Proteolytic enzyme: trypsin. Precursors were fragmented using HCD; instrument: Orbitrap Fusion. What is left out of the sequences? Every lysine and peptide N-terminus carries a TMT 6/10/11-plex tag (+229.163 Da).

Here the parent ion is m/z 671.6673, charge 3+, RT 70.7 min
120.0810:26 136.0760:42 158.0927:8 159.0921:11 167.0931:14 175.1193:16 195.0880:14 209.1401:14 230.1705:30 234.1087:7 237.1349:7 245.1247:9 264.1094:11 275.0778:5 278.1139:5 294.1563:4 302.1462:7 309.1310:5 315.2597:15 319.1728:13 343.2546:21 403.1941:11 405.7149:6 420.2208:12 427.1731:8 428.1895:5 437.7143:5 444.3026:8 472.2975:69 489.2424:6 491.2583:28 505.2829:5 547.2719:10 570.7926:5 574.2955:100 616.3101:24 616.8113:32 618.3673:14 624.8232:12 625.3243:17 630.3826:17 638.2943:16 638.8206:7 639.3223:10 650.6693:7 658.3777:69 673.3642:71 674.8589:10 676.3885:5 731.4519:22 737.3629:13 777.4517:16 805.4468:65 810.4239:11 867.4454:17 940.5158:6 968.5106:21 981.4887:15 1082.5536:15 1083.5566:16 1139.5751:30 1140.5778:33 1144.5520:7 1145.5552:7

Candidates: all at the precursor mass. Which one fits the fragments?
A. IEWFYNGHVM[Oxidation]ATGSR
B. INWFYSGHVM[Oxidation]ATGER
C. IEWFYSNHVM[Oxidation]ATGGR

(A)

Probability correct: 99%
Annotation:
- 574.2955: y6-CH4SO
- 673.3642: y7-CH4SO
- 472.2975: b2
- 658.3777: b3
- 805.4468: b4
- 136.0760: immonium Y
- 1140.5778: b7 13C
- 230.1705: tag ion
- 1139.5751: b7
- 491.2583: y5
- 120.0810: immonium F
- 968.5106: b5
- 343.2546: b1
- 630.3826: a3
- 867.4454: y9-CH4SO
- 638.2943: y6
- 175.1193: y1
- 777.4517: a4
- 1083.5566: b6 13C
- 1082.5536: b6
- 315.2597: a1
- 981.4887: y10-CH4SO
- 167.0931: internal GH-CO
- 209.1401: internal HV-CO
- 195.0880: internal GH
- 737.3629: y7
- 319.1728: y3
- 420.2208: y4
- 403.1941: y4-NH3
- 810.4239: y8-CH4SO
- 159.0921: immonium W
- 639.3223: b8 2+ 13C
- 245.1247: y2-NH3
- 158.0927: y1-NH3
- 444.3026: a2
- 302.1462: y3-NH3
- 638.8206: b8 2+
- 237.1349: internal HV
- 1145.5552: y11-CH4SO 13C
- 1144.5520: y11-CH4SO
- 940.5158: a5
- 405.7149: y8-CH4SO 2+
- 309.1310: internal NGH
- 278.1139: internal YN
- 437.7143: y8 2+
- 294.1563: internal GHV